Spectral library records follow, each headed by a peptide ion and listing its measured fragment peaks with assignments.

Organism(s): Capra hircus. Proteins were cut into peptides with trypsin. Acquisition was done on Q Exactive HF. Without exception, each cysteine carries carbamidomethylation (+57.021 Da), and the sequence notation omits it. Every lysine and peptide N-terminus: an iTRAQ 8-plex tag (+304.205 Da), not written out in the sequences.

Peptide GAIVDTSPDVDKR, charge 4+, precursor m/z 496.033
433.267	100.0 <b2>
304.211	49.2 <y2++>
546.351	45.7 <b3>
362.230	43.9 <b1>
517.298	30.2 <y6++>
405.272	30.1 <a2>
201.182	16.5
175.119	15.6 <y1>
411.258	14.8 <y4++>
607.416	13.3 <y2>
518.359	12.4 <a3>
203.184	12.3
153.108	10.8
147.109	10.2
199.072	9.6 <int DT-H2O>
560.816	9.5 <y7++>
219.192	9.0
1033.594	8.4 <y6>
668.856	8.3 <y9++>
305.210	8.2 <whole tag>
213.086	8.1 <int PD>
611.342	7.8 <y8++>
303.216	7.7
205.190	7.7
215.102	7.3 <int VD>
189.087	6.6 <int TS>
221.194	6.5
145.101	6.4
468.772	6.3 <y5++>
110.071	5.9
432.264	5.8
760.445	5.1 <b5>
163.112	5.0
159.104	5.0
149.116	4.7
141.093	4.7
729.391	4.6
171.077	4.4 <int TS-H2O>
427.186	4.4
144.065	4.2
1032.491	4.1
286.104	4.1
187.108	4.0 <int VD-CO>
223.201	4.0
139.087	4.0
659.847	3.9 <y9-H2O++>
451.315	3.9
645.417	3.9 <b4>
461.308	3.8
161.093	3.6 <int TS-CO>
361.231	3.6
157.097	3.6
545.351	3.5
217.081	3.3 <int DT>
181.619	3.2
102.055	3.0
185.166	3.0
258.109	2.9
158.093	2.9 <y1-NH3>
345.203	2.8 <y6+++>
165.117	2.6
323.220	2.5
300.120	2.5 <int SPD>
197.129	2.4
Estimated probability: 0.99

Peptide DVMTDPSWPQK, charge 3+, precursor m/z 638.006
159.092	100.0 <imm W>
866.418	38.5 <b5>
420.236	36.8 <b1>
676.425	32.8 <y3>
451.317	29.3 <y1>
519.303	22.1 <b2>
338.717	21.7 <y3++>
201.183	17.2
219.193	16.1
650.343	14.9 <b3>
203.184	14.6
110.071	11.2
147.110	10.7
305.207	9.6
579.373	9.1 <y2>
221.194	8.8
562.346	8.8 <y2-NH3>
1032.490	8.7 <b7-H2O>
132.081	8.0
205.190	7.9
226.119	7.7 <int PQ>
130.065	7.7
145.100	7.5
104.053	7.3 <imm M>
419.243	7.2
141.091	6.9
139.087	5.8
751.386	5.8 <b4>
865.417	5.4
149.117	5.0
330.204	5.0 <y3-NH3++>
733.383	4.8 <b4-H2O>
223.200	4.7
185.092	4.7 <int PS>
848.410	4.6 <b5-H2O>
170.060	4.5
1050.497	4.5 <b7>
491.310	4.5 <a2>
323.221	4.4
561.355	4.3
157.097	4.2 <int PS-CO>
141.103	4.1
450.314	4.1
143.109	4.0
675.426	3.9
163.111	3.8
175.119	3.8
452.277	3.7
101.071	3.7 <imm Q>
622.352	3.6 <a3>
518.307	3.6
198.124	3.3 <int PQ-CO>
344.164	3.3
1022.508	3.0 <a7>
523.318	2.9
342.157	2.8
281.186	2.8
167.082	2.8 <int PS-H2O>
963.483	2.6 <b6>
376.247	2.4
534.280	2.4
227.430	2.3
707.374	2.3
136.076	2.1
Estimated probability: 0.99

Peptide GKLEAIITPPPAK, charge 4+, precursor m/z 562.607
554.348	100.0 <b5++>
518.830	62.4 <b4++>
610.891	59.0 <b6++>
358.732	38.6 <y4++>
619.403	37.9 <y3>
451.315	23.8 <y1>
397.767	22.6 <b2++>
310.206	20.3 <y3++>
716.454	19.6 <y4>
203.184	18.6
221.194	17.3
219.192	16.7
454.309	16.5 <b3++>
147.109	15.7
201.182	15.5
596.895	15.3
540.348	14.8
305.208	13.4 <whole tag>
522.349	13.3 <y2>
223.202	12.9
553.850	12.8
407.257	11.4 <y5++>
205.190	10.6
518.330	10.5
126.055	9.8
145.100	8.6
708.950	8.6 <b8-H2O++>
139.087	8.4
110.071	8.2
667.435	8.1 <b7++>
504.830	6.9
141.103	6.3
153.109	6.2
141.092	6.2
149.116	6.2
102.055	6.1 <imm E>
195.114	5.6
227.432	5.6
803.486	4.9
813.497	4.7
610.388	4.7
136.075	4.2
159.104	4.1
323.220	4.0
695.943	3.9
440.315	3.9
916.569	3.8
383.770	3.8
188.110	3.6
534.348	3.6
544.338	3.4
163.111	3.4
175.119	3.3
358.231	3.2
167.118	3.2
379.258	3.1
143.106	3.1
887.491	3.0
732.452	3.0
434.255	2.9
618.402	2.9
418.292	2.7
362.231	2.7 <b1>
157.098	2.6
Estimated probability: 0.99

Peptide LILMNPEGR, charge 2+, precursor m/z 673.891
1042.574	100.0
418.294	57.8 <b1>
201.183	52.0
929.484	48.5 <y8>
816.406	39.0 <y7>
232.141	37.5 <y2>
175.119	37.1 <y1>
441.214	31.5 <y4-NH3>
458.238	26.9 <y4>
703.323	26.5 <y6>
203.183	24.2
136.076	22.3
147.109	19.0
531.379	17.4 <b2>
227.102	17.4 <int PE>
141.093	16.8
163.112	16.3
110.072	15.5
227.176	13.8 <int IL>
145.101	13.5
219.191	13.3
158.093	12.6 <y1-NH3>
305.208	12.1
1322.547	12.0
433.269	11.8
112.901	11.3
162.411	11.1
159.105	10.5
149.117	10.1
227.434	9.8
400.300	9.7
101.091	9.4
197.014	9.2
161.502	8.7
265.623	8.6
Estimated probability: 0.99